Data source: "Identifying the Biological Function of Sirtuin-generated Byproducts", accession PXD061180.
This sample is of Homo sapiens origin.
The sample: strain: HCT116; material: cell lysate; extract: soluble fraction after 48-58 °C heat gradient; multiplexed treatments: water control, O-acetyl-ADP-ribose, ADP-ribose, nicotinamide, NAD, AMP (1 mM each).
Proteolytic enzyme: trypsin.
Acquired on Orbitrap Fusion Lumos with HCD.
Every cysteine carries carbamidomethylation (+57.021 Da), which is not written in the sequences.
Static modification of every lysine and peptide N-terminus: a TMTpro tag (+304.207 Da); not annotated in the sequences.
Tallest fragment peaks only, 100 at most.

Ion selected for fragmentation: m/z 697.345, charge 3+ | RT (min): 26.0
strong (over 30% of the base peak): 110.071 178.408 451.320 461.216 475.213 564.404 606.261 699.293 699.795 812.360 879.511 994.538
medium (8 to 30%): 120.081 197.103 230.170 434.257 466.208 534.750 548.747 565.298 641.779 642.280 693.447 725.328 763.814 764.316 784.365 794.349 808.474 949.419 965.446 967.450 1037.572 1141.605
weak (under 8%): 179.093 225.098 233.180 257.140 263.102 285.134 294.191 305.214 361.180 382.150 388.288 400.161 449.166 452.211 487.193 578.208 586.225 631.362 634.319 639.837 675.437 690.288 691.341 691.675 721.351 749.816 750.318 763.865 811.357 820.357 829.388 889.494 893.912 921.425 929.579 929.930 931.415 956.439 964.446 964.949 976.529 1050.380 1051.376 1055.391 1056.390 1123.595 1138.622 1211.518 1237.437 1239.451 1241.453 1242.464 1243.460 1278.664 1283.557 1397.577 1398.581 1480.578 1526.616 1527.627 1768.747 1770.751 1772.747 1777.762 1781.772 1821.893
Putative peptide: EMCSHFDADEIK
Match confidence: almost certain
Mods: only the fixed ones; Calculated monoisotopic mass: 2089.0106 Da; Cleavages seen: 11 of 11; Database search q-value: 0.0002
Fragment matches: [(451.320, "y1"), (564.404, "y2"), (693.447, "y3"), (808.474, "y4"), (879.511, "y5"), (994.538, "y6"), (1141.605, "y7"), (1278.664, "y8"), (639.837, "y8²⁺"), (434.257, "b1"), (565.298, "b2"), (725.328, "b3"), (812.360, "b4"), (949.419, "b5"), (475.213, "b5²⁺"), (548.747, "b6²⁺"), (1211.518, "b7"), (606.261, "b7²⁺"), (641.779, "b8²⁺"), (1397.577, "b9"), (699.293, "b9²⁺"), (1526.616, "b10"), (763.814, "b10²⁺"), (820.357, "b11²⁺"), (675.437, "y3-H2O"), (976.529, "y6-H2O"), (1123.595, "y7-H2O"), (794.349, "b4-H2O"), (931.415, "b5-H2O"), (466.208, "b5-H2O²⁺"), (690.288, "b9-H2O²⁺"), (811.357, "b11-H2O²⁺"), (784.365, "a4"), (921.425, "a5"), (691.341, "prec-H2O³⁺"), (691.675, "prec-NH3³⁺"), (197.103, "int(SH-CO)"), (225.098, "int(SH)"), (257.140, "int(HF-CO)"), (263.102, "int(FD)"), (285.134, "int(HF)"), (400.161, "int(HFD)"), (449.166, "int(FDAD)"), (487.193, "int(SHFD)"), (110.071, "immonium H"), (120.081, "immonium F"), (305.214, "tag ion"), (642.280, "b8²⁺ iso1"), (699.795, "b9²⁺ iso1"), (764.316, "b10²⁺ iso1"), (1398.581, "b9 iso1"), (1527.627, "b10 iso1")]